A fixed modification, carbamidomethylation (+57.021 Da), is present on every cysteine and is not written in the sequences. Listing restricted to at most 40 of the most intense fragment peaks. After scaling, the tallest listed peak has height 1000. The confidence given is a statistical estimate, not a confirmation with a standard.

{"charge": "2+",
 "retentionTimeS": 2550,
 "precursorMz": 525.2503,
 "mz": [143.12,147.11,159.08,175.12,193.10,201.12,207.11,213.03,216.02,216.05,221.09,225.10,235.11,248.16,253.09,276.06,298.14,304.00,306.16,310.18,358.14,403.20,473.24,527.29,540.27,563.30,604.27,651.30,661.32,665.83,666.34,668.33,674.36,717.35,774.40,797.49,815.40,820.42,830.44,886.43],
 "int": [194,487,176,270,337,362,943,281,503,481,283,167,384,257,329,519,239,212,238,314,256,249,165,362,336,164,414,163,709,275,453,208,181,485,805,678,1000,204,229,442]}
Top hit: YAFQYETK
Estimated confidence: confident
Could also be: none
Mods: none | Elemental formula: C50H68N10O15 | Monoisotopic mass: 1048.4866 Da | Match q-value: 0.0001 | Measured neutral mass: 1048.486 Da | Order not fixed by the main ion series: Y5-E6
Assigned peaks:
- y1, 147.11
- y2, 248.16
- y4, 540.27
- y5, 668.33
- y6, 815.40
- y7, 886.43
- b2, 235.11
- y5-17, 651.30
- a2, 207.11

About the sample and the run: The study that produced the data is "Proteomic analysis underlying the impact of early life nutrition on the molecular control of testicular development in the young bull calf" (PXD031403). The sample is from Bos taurus. Experimental condition: material: testes parenchyma. Protease for the digest: trypsin. Run on Q Exactive, fragmented with HCD.